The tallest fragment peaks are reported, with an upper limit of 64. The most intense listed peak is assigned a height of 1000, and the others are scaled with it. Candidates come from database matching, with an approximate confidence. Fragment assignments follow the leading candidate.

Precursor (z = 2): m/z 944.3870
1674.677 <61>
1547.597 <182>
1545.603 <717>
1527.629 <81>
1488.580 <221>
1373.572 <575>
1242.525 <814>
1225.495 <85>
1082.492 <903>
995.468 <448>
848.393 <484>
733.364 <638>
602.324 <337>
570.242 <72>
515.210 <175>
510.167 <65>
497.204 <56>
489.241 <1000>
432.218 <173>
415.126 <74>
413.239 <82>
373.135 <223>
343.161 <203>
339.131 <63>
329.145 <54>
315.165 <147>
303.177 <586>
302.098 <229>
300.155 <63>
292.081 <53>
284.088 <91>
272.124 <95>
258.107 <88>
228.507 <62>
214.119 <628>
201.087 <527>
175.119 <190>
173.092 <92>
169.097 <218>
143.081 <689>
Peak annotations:
175.119: y1
303.177: y3
432.218: y4
489.241: y5
602.324: y6
733.364: y7
848.393: y8
995.468: y9
1082.492: y10
1242.525: y11
1373.572: y12
1488.580: y13
1545.603: y14
143.081: b2
214.119: b3
343.161: b4
515.210: b6
1225.495: y11-17
315.165: a4
173.092: int. AE-28
201.087: int. AE
258.107: int. AEG
272.124: int. AAE
284.088: int. EGD-18
292.081: int. MC(+57.02)
300.155: int. LGE
302.098: int. EGD
329.145: int. AAEG
373.135: int. AEGD
510.167: int. C(+57.02)SFD
Call: AAAEGDMC(+57.02)SFDMLGEGAR - 99%
Error: -0.1 ppm
Taxon: Caulobacter vibrioides

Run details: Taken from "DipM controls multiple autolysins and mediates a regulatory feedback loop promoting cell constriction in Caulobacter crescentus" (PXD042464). Sample origin: Caulobacter vibrioides. The protease here was trypsin. Acquisition: HCD on Q Exactive Plus.